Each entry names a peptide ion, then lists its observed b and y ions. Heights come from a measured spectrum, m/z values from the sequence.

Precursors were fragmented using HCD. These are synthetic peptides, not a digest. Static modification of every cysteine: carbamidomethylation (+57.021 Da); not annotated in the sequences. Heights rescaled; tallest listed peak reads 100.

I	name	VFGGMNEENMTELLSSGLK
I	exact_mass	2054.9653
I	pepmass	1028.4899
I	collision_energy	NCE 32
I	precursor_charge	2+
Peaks
147.113 : 15 = y(1)
247.144 : 23 = b(2)
260.197 : 7 = y(2)
304.166 : 10 = b(3)
317.218 : 22 = y(3)
361.187 : 15 = b(4)
404.250 : 42 = y(4)
491.282 : 100 = y(5)
492.228 : 2 = b(5)
604.366 : 54 = y(6)
606.270 : 4 = b(6)
717.451 : 44 = y(7)
735.313 : 5 = b(7)
846.493 : 30 = y(8)
864.356 : 4 = b(8)
947.541 : 59 = y(9)
978.399 : 2 = b(9)
978.956 : 1 = y(18)^2
1078.581 : 30 = y(10)
1109.439 : 3 = b(10)
1192.624 : 48 = y(11)
1321.667 : 41 = y(12)
1339.529 : 2 = b(12)
1450.709 : 22 = y(13)
1564.752 : 24 = y(14)
1695.793 : 4 = y(15)
1752.814 : 3 = y(16)
1809.836 : 9 = y(17)
$$$$

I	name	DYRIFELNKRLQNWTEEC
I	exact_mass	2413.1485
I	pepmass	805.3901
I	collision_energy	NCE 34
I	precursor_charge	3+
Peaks
179.048 : 100 = y(1)
279.098 : 3 = b(2)
308.091 : 12 = y(2)
348.179 : 1 = b(5)^2
412.701 : 1 = b(6)^2
435.199 : 6 = b(3)
437.134 : 2 = y(3)
538.181 : 2 = y(4)
548.283 : 2 = b(4)
668.362 : 6 = b(10)^2
695.351 : 2 = b(5)
724.904 : 2 = b(11)^2
788.933 : 10 = b(12)^2
824.394 : 8 = b(6)
845.955 : 13 = b(13)^2
937.478 : 2 = b(7)
938.995 : 5 = b(14)^2
989.518 : 6 = b(15)^2
1051.521 : 2 = b(8)
1054.040 : 18 = b(16)^2
1068.536 : 1 = y(16)^2
1118.561 : 8 = b(17)^2
$$$$

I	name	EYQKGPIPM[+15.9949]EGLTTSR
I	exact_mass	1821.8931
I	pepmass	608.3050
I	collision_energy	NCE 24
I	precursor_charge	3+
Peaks
175.119 : 1 = y(1)
232.627 : 1 = y(4)^2
262.151 : 1 = y(2)
289.169 : 1 = y(5)^2
293.113 : 1 = b(2)
352.174 : 1 = b(6)^2
363.199 : 2 = y(3)
408.716 : 1 = b(7)^2
421.172 : 1 = b(3)
455.719 : 1 = y(8)^2
457.243 : 1 = b(8)^2
464.246 : 6 = y(4)
504.245 : 100 = y(9)^2
530.760 : 1 = b(9)^2
549.267 : 1 = b(4)
560.787 : 1 = y(10)^2
577.330 : 3 = y(5)
595.282 : 1 = b(10)^2
606.288 : 1 = b(5)
609.313 : 1 = y(11)^2
623.792 : 1 = b(11)^2
634.352 : 9 = y(6)
637.824 : 3 = y(12)^2
680.334 : 1 = b(12)^2
701.872 : 7 = y(13)^2
703.341 : 1 = b(6)
730.858 : 1 = b(13)^2
763.394 : 9 = y(7)
765.901 : 7 = y(14)^2
781.382 : 2 = b(14)^2
816.425 : 10 = b(7)
847.433 : 1 = y(15)^2
910.430 : 3 = y(8)
1007.483 : 6 = y(9)
1274.641 : 1 = y(12)
$$$$

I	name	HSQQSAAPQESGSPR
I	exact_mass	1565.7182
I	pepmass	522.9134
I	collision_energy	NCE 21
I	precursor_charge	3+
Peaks
272.172 : 2 = y(2)
320.146 : 8 = b(6)^2
355.664 : 8 = b(7)^2
416.225 : 7 = y(4)
429.209 : 100 = y(8)^2
464.728 : 10 = y(9)^2
468.220 : 4 = b(9)^2
503.257 : 13 = y(5)
532.741 : 4 = b(10)^2
632.300 : 17 = y(6)
639.284 : 16 = b(6)
710.322 : 60 = b(7)
760.358 : 5 = y(7)
857.411 : 16 = y(8)
928.448 : 2 = y(9)
$$$$

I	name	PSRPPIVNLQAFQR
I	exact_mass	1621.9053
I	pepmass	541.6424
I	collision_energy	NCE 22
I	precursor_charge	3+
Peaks
175.119 : 6 = y(1)
219.627 : 1 = b(4)^2
225.627 : 1 = y(3)^2
261.145 : 2 = y(4)^2
268.153 : 4 = b(5)^2
303.178 : 5 = y(2)
324.695 : 17 = b(6)^2
325.174 : 7 = y(5)^2
341.193 : 5 = b(3)
374.229 : 33 = b(7)^2
381.716 : 14 = y(6)^2
431.251 : 69 = b(8)^2
438.246 : 2 = b(4)
438.738 : 9 = y(7)^2
450.246 : 33 = y(3)
487.793 : 64 = b(9)^2
521.283 : 100 = y(4)
544.814 : 1 = y(9)^2
551.822 : 55 = b(10)^2
587.341 : 20 = b(11)^2
641.867 : 4 = y(11)^2
648.383 : 32 = b(6)
649.342 : 83 = y(5)
660.875 : 2 = b(12)^2
719.917 : 3 = y(12)^2
724.904 : 2 = b(13)^2
747.451 : 28 = b(7)
762.426 : 24 = y(6)
763.434 : 21 = y(13)^2
861.494 : 25 = b(8)
876.469 : 21 = y(7)
974.578 : 9 = b(9)
$$$$

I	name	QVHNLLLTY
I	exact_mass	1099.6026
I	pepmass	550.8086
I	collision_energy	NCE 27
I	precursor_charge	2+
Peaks
182.081 : 56 = y(1)
228.134 : 2 = b(2)
283.129 : 100 = y(2)
296.664 : 2 = b(5)^2
353.206 : 6 = b(6)^2
365.193 : 6 = b(3)
396.213 : 5 = y(3)
409.748 : 6 = b(7)^2
460.272 : 9 = b(8)^2
479.236 : 5 = b(4)
592.320 : 22 = b(5)
705.404 : 68 = b(6)
818.488 : 69 = b(7)
873.483 : 1 = y(7)
919.536 : 18 = b(8)
$$$$

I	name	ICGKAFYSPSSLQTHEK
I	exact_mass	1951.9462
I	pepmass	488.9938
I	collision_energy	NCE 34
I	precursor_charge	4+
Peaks
147.113 : 19 = y(1)
207.111 : 3 = y(3)^2
257.635 : 3 = y(4)^2
274.122 : 22 = b(2)
276.155 : 20 = y(2)
321.664 : 2 = y(5)^2
331.143 : 3 = b(3)
342.845 : 14 = y(9)^3
378.206 : 5 = y(6)^2
413.214 : 41 = y(3)
420.707 : 3 = b(7)^2
421.722 : 8 = y(7)^2
459.238 : 4 = b(4)
464.223 : 9 = b(8)^2
465.238 : 12 = y(8)^2
512.750 : 4 = b(9)^2
513.764 : 65 = y(9)^2
514.262 : 100 = y(4)
530.276 : 7 = b(5)
556.266 : 3 = b(10)^2
557.280 : 19 = y(10)^2
560.618 : 2 = y(15)^3
599.782 : 2 = b(11)^2
613.961 : 2 = y(16)^3
638.812 : 5 = y(11)^2
642.321 : 48 = y(5)
656.324 : 2 = b(12)^2
677.344 : 9 = b(6)
712.346 : 2 = y(12)^2
755.405 : 22 = y(6)
840.407 : 9 = b(7)
840.423 : 9 = y(15)^2
842.437 : 48 = y(7)
927.439 : 14 = b(8)
929.469 : 58 = y(8)
1026.521 : 31 = y(9)
1111.524 : 2 = b(10)
1113.553 : 7 = y(10)
$$$$

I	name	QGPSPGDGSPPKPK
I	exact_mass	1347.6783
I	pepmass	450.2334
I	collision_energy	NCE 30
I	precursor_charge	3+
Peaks
147.113 : 7 = y(1)
186.087 : 8 = b(2)
244.166 : 32 = y(2)
283.687 : 44 = y(5)^2
370.172 : 5 = b(4)
469.313 : 29 = y(4)
490.264 : 71 = y(10)^2
533.780 : 9 = y(11)^2
566.366 : 100 = y(5)
582.306 : 6 = y(12)^2
653.398 : 7 = y(6)
696.295 : 7 = b(8)
710.420 : 7 = y(7)
783.327 : 5 = b(9)
825.446 : 6 = y(8)
882.468 : 12 = y(9)
$$$$